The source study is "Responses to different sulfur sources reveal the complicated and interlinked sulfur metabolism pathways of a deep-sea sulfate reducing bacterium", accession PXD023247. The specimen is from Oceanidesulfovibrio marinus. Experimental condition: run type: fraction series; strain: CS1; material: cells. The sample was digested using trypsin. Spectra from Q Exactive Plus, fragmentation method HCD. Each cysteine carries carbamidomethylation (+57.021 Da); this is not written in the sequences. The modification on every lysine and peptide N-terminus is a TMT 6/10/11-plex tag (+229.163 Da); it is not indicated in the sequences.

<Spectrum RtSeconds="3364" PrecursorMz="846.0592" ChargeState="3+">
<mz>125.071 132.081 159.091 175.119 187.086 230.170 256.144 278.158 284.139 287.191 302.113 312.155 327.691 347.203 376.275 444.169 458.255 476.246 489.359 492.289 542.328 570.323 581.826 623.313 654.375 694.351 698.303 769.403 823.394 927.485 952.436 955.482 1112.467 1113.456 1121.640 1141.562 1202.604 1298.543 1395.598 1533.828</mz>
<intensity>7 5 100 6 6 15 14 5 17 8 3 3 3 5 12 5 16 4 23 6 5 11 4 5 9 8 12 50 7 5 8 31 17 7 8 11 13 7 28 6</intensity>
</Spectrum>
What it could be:
1) NNPVDWWPWCEEAFETAR - 0.99
PTMs: only the fixed ones; Precursor mass error: +3.0 ppm; Share of listed intensity explained: 75%; Backbone bonds with an ion: 14 of 17; Stretches of unproven order: N1-N2, P3-V4, T16-A17
Peak assignments: 159.09 imm W | 769.40 b5 | 955.48 b6 | 1395.60 y11 | 1112.47 y9 | 284.14 internal WP | 458.26 b2 | 230.17 intact tag | 256.14 internal WP-CO | 698.30 y11++ | 1141.56 b7 | 654.38 b4 | 952.44 y8 | 694.35 y6 | 823.39 y7 | 1298.54 y10 | 175.12 y1 | 347.20 y3 | 444.17 internal PWC | 623.31 y5 | 927.49 a6 | 476.25 y4 | 312.16 internal PVD | 302.11 internal DW